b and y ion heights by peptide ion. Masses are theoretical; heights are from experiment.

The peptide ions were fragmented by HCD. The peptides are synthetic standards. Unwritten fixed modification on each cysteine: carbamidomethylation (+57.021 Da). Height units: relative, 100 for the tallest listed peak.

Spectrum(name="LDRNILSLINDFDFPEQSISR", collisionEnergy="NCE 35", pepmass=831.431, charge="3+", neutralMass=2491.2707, Mz=[175.119, 229.118, 262.151, 408.714, 590.326, 612.346, 719.368, 725.430, 765.402, 812.462, 816.421, 925.547, 963.489, 1038.631, 1078.516, 1225.585, 1267.700, 1454.655, 1529.796], int=[56, 21, 9, 25, 17, 7, 15, 15, 8, 28, 100, 38, 44, 11, 25, 9, 18, 11, 15], ann=["y1+", "b2+", "y2+", "y7++", "y5+", "b5+", "y6+", "b6+", "b13++", "b7+", "y7+", "b8+", "y8+", "b9+", "y9+", "y10+", "b11+", "y12+", "b13+"])

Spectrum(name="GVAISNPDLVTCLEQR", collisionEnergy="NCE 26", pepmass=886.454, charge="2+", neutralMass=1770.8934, Mz=[157.097, 175.119, 228.134, 303.178, 341.218, 428.250, 432.220, 542.293, 545.304, 615.811, 672.832, 705.335, 754.373, 772.891, 806.383, 808.409, 905.451, 966.525, 1018.535, 1133.562, 1230.615, 1344.658, 1431.690, 1544.774], int=[5, 9, 33, 4, 10, 5, 5, 11, 5, 17, 3, 10, 4, 8, 33, 10, 18, 6, 11, 7, 100, 20, 39, 5], ann=["b2+", "y1+", "b3+", "y2+", "b4+", "b5+", "y3+", "b6+", "y4+", "y10++", "y11++", "y5+", "b8+", "y13++", "y6+", "y14++", "y7+", "b10+", "y8+", "y9+", "y10+", "y11+", "y12+", "y13+"])

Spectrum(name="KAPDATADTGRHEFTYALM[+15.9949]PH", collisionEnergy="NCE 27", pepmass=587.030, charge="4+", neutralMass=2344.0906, Mz=[156.077, 200.139, 253.130, 374.178, 400.165, 450.885, 499.908, 513.249, 525.917, 533.590, 584.286, 587.939, 587.945, 611.302, 611.624, 645.300, 675.823, 698.330, 715.993, 739.672, 747.349, 749.358, 770.368, 788.372, 799.882, 845.886, 848.397, 881.404, 881.413, 916.932, 931.928], int=[96, 31, 66, 12, 13, 18, 38, 44, 20, 45, 73, 14, 14, 15, 23, 12, 14, 12, 100, 33, 44, 31, 12, 18, 33, 22, 20, 18, 18, 15, 9], ann=["y1+", "b2+", "y2+", "y6++", "y3+", "b13+++", "b14+++", "y4+", "y13+++", "b15+++", "y5+", "y15+++", "b16+++", "b12++", "b17+++", "y17+++", "b13++", "b19+++", "y19+++", "y20+++", "y6+", "b14++", "b8+", "y13++", "b15++", "y14++", "y7+", "y15++", "b16++", "b17++", "y16++"])

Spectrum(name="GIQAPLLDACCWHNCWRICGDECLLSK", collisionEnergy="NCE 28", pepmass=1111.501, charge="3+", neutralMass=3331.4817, Mz=[147.113, 171.113, 234.145, 299.171, 347.229, 370.208, 460.313, 467.261, 580.345, 620.344, 693.429, 749.386, 808.456, 905.905, 921.435, 974.435, 1081.465, 1147.490, 1194.549, 1227.505, 1263.024, 1320.537, 1377.079, 1433.621, 1482.148, 1517.666], int=[7, 23, 16, 100, 9, 25, 4, 5, 4, 7, 5, 17, 3, 4, 2, 7, 4, 5, 2, 5, 12, 13, 8, 3, 29, 7], ann=["y1+", "b2+", "y2+", "b3+", "y3+", "b4+", "y4+", "b5+", "b6+", "y5+", "b7+", "y6+", "b8+", "y14++", "y8+", "y15++", "y9+", "y17++", "y10+", "y18++", "y19++", "y20++", "y21++", "y22++", "y23++", "y24++"])

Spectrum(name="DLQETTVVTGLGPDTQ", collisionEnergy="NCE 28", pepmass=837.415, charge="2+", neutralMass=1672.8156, Mz=[147.076, 229.118, 248.124, 357.177, 460.204, 486.219, 517.225, 587.267, 630.309, 687.331, 688.315, 787.383, 788.378, 886.452, 887.447, 986.515], int=[100, 57, 32, 17, 48, 11, 100, 13, 13, 31, 12, 16, 71, 16, 34, 9], ann=["y1+", "b2+", "y2+", "b3+", "y4+", "b4+", "y5+", "b5+", "y6+", "y7+", "b6+", "b7+", "y8+", "b8+", "y9+", "y10+"])

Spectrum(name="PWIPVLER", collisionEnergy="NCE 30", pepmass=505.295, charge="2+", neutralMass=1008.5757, Mz=[175.119, 284.139, 304.162, 307.187, 363.729, 397.223, 417.246, 516.314, 613.367, 726.451, 912.530], int=[4, 76, 1, 2, 1, 12, 1, 2, 100, 34, 13], ann=["y1+", "b2+", "y2+", "y5++", "y6++", "b3+", "y3+", "y4+", "y5+", "y6+", "y7+"])

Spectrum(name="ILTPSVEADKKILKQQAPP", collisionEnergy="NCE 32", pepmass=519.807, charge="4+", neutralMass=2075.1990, Mz=[116.071, 213.123, 227.175, 575.869, 583.668, 617.351, 668.373, 733.422, 781.457, 811.456, 826.473, 874.999], int=[51, 100, 25, 6, 18, 6, 17, 9, 4, 6, 9, 13], ann=["y1+", "y2+", "b2+", "y10++", "y16+++", "y17+++", "y6+", "y13++", "y7+", "b8+", "y15++", "y16++"])

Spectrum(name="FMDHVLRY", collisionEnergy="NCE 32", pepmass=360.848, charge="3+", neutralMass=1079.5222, Mz=[182.081, 338.182, 344.200, 401.714, 451.266, 467.234, 550.335, 687.394, 802.421], int=[6, 13, 53, 14, 77, 6, 100, 31, 18], ann=["y1+", "y2+", "y5++", "y6++", "y3+", "y7++", "y4+", "y5+", "y6+"])

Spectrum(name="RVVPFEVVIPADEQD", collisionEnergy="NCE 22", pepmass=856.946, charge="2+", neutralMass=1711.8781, Mz=[256.177, 262.103, 355.245, 391.146, 414.242, 463.777, 506.173, 520.319, 568.845, 577.210, 599.366, 661.877, 674.263, 726.398, 728.409, 787.347, 790.428, 827.477, 886.415, 926.546, 985.484, 1039.630, 1114.526, 1136.683, 1207.720, 1322.747, 1358.647, 1451.789, 1457.716], int=[1, 6, 8, 1, 1, 2, 2, 2, 1, 1, 1, 1, 100, 1, 2, 12, 1, 5, 2, 14, 1, 94, 1, 1, 3, 2, 3, 4, 1], ann=["b2+", "y2+", "b3+", "y3+", "b7++", "b8++", "y4+", "b9++", "b10++", "y5+", "b5+", "b12++", "y6+", "b13++", "b6+", "y7+", "b14++", "b7+", "y8+", "b8+", "y9+", "b9+", "y10+", "b10+", "b11+", "b12+", "y12+", "b13+", "y13+"])

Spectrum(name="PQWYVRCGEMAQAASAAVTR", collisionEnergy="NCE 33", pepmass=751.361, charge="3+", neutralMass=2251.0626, Mz=[175.119, 226.119, 412.198, 588.766, 604.341, 675.378, 689.805, 746.416, 789.877, 839.412, 874.474, 920.943, 945.511, 1013.983, 1078.012], int=[54, 87, 10, 11, 34, 48, 10, 59, 16, 13, 34, 44, 13, 100, 12], ann=["y1+", "b2+", "b3+", "b9++", "y6+", "y7+", "b11++", "y8+", "y15++", "y16++", "y9+", "y17++", "y10+", "y18++", "y19++"])

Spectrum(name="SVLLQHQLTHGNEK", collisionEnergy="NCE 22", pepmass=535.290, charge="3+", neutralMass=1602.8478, Mz=[147.113, 187.108, 300.192, 447.220, 463.738, 532.268, 584.279, 596.297, 652.839, 685.326, 709.381, 729.378, 798.410], int=[1, 18, 8, 1, 1, 8, 1, 8, 33, 3, 100, 1, 1], ann=["y1+", "b2+", "b3+", "y4+", "y8++", "y9++", "y5+", "y10++", "y11++", "y6+", "y12++", "b13++", "y7+"])

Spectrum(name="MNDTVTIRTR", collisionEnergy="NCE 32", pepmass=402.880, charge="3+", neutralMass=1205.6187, Mz=[175.119, 246.091, 273.180, 276.167, 323.703, 373.238, 423.761, 432.268, 481.275, 538.296, 545.352, 646.399, 745.468, 846.516], int=[55, 5, 3, 7, 18, 21, 100, 3, 50, 99, 4, 16, 5, 3], ann=["y1+", "b2+", "y4++", "y2+", "y5++", "y6++", "y7++", "y3+", "y8++", "y9++", "y4+", "y5+", "y6+", "y7+"])

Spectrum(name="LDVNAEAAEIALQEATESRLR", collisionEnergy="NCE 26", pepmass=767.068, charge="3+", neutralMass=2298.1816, Mz=[175.119, 229.118, 266.172, 288.203, 328.187, 381.217, 416.735, 442.230, 444.304, 481.257, 513.267, 531.336, 545.286, 601.828, 637.347, 642.309, 693.889, 713.346, 758.410, 784.384, 793.928, 829.447, 832.464, 893.968, 913.426, 929.487, 986.508, 1026.510, 1036.043, 1093.556], int=[3, 100, 1, 1, 35, 1, 2, 22, 1, 1, 25, 3, 2, 5, 12, 7, 14, 4, 28, 1, 61, 98, 1, 100, 1, 75, 95, 1, 33, 23], ann=["y1+", "b2+", "y4++", "y2+", "b3+", "y6++", "y7++", "b4+", "y3+", "y8++", "b5+", "y4+", "y9++", "y10++", "y11++", "b6+", "y12++", "b7+", "y13++", "b8+", "y14++", "y15++", "y7+", "y16++", "b9+", "y17++", "y18++", "b10+", "y19++", "y20++"])

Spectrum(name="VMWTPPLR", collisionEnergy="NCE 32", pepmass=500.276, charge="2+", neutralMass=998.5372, Mz=[175.119, 231.116, 241.658, 288.203, 292.182, 385.256, 417.195, 450.742, 482.309, 518.243, 583.356, 769.436, 900.476], int=[6, 17, 20, 1, 1, 6, 4, 1, 94, 4, 50, 100, 8], ann=["y1+", "b2+", "y4++", "y2+", "y5++", "y3+", "b3+", "y7++", "y4+", "b4+", "y5+", "y6+", "y7+"])